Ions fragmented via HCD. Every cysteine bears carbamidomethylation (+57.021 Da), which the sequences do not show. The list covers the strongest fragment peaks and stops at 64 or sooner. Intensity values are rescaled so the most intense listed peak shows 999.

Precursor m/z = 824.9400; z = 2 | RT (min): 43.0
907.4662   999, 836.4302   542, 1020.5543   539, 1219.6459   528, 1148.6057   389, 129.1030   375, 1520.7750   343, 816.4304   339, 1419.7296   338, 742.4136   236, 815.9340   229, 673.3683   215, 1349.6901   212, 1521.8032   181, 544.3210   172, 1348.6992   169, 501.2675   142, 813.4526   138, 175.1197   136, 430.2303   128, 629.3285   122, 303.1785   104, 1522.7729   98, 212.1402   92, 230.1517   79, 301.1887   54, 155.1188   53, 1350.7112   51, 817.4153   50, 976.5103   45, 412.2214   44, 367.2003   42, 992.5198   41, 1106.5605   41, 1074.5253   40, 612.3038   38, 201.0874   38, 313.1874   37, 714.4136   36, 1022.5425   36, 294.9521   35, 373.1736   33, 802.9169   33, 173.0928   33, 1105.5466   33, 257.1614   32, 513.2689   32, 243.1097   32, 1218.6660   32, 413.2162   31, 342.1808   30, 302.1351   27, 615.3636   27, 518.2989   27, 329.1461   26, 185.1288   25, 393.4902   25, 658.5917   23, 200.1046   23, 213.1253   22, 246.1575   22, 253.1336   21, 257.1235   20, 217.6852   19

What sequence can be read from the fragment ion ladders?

With m/z 824.9400 and charge 2+, the precursor has a neutral mass of 1647.865 Da.

From the C-terminus, the y series, with water plus one proton (19.018) as its origin:
y1 175.1197: +156.1019 = R
y2 246.1575: +71.0378 = A
y3 303.1785: +57.0210 = G
y5 544.3210: +241.1425 = maybe L/I + Q; order not shown
y6 673.3683: +129.0473 = E
y7 836.4302: +163.0619 = Y
y8 907.4662: +71.0360 = A
y9 1020.5543: +113.0881 = L/I
y10 1148.6057: +128.0514 = Q
y11 1219.6459: +71.0402 = A
y12 1348.6992: +129.0533 = E
y13 1419.7296: +71.0304 = A
y14 1520.7750: +101.0454 = T
The last y ion falls 128.10 short of MH+, which corresponds to K

The b ions, taken from the N-terminus, build up from a proton (1.007):
b2 230.1517: +229.1444 = maybe K + T; order not shown
b3 301.1887: +71.0370 = A
b4 430.2303: +129.0416 = E
b5 501.2675: +71.0372 = A
b6 629.3285: +128.0610 = Q
b7 742.4136: +113.0851 = L/I
b8 813.4526: +71.0390 = A
b9 976.5103: +163.0577 = Y
b10 1105.5466: +129.0363 = E

Putting the steps together: KTAEAQLAYE[gap 241.1425]GAR. This is not a full sequence. Leu and Ile weigh the same, so both are written L.

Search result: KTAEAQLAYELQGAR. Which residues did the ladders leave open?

241.1425 = LQ (calculated 241.143)
The peptide's calculated mass is 1647.858 Da.

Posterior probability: 0.99
Matched peaks:
173.09 → int. TA
175.12 → y1
185.13 → int. LA
200.10 → int. AQ
201.09 → int. AE
212.14 → b2-H2O
213.13 → b2-NH3
230.15 → b2
246.16 → y2
257.12 → int. QGA
301.19 → b3
302.14 → int. TAE
303.18 → y3
313.19 → int. AQL
329.15 → int. EAQ
373.17 → int. TAEA
412.22 → b4-H2O
430.23 → b4
501.27 → b5
544.32 → y5
612.30 → b6-NH3
629.33 → b6
673.37 → y6
714.41 → a7
742.41 → b7
813.45 → b8
815.93 → precursor-H2O++
816.43 → precursor-NH3++
836.43 → y7
907.47 → y8
976.51 → b9
1020.55 → y9
1105.55 → b10
1148.61 → y10
1219.65 → y11
1348.70 → y12
1419.73 → y13
1520.78 → y14